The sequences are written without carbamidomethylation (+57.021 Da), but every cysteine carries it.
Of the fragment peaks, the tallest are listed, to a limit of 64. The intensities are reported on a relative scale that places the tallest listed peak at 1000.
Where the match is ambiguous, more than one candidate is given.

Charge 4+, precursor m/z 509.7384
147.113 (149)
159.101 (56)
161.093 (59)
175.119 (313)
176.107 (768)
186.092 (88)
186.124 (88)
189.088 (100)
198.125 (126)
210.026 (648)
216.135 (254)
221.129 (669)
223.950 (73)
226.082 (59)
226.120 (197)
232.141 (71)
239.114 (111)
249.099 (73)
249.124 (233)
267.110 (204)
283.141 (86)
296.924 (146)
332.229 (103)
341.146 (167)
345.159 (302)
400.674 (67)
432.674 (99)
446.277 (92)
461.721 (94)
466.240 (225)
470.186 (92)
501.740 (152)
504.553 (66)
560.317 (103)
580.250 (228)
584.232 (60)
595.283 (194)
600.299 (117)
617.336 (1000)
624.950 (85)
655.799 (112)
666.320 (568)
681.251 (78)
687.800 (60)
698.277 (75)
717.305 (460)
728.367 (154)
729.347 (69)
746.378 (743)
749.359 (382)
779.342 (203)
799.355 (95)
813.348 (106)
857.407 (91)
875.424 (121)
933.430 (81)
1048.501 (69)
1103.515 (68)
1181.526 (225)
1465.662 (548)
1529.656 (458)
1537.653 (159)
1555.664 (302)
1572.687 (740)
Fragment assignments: 147.113 [y1], 332.229 [y3], 446.277 [y4], 560.317 [y5], 617.336 [y6], 746.378 [y7], 875.424 [y8], 1103.515 [y10], 1572.687 [y14], 249.124 [b2], 933.430 [b8], 600.299 [y6-NH3], 728.367 [y7-H2O], 729.347 [y7-NH3], 857.407 [y8-H2O], 1555.664 [y14-NH3], 221.129 [a2], 341.146 [int PQD], 470.186 [int PQDE], 584.232 [int PQDEN], 698.277 [int PQDENN]
Possible sequences:
- FTSKPQDENNEEGNNGKK | 99%
PTMs: none
Formula: C83H130N26O34
Calculated mass: 2034.9243 Da
Error: +0.1 ppm
Bond coverage: 10 of 17
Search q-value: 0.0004
Taxon: Saccharomyces cerevisiae
Residues the ladder does not order: F1-T2, S3-K4, P5-E8, G16-K17

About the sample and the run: The study covers Chlamydomonas reinhardtii and Saccharomyces cerevisiae. Experimental condition: material: cell lysate; medium: full medium with 2% glucose; extract: GFP-Trap co-immunoprecipitation, on-bead tryptic digest. Digestion protease: trypsin. Data acquired on Q Exactive HF. Fragments with a clear isotope pattern were recalculated as singly charged ions.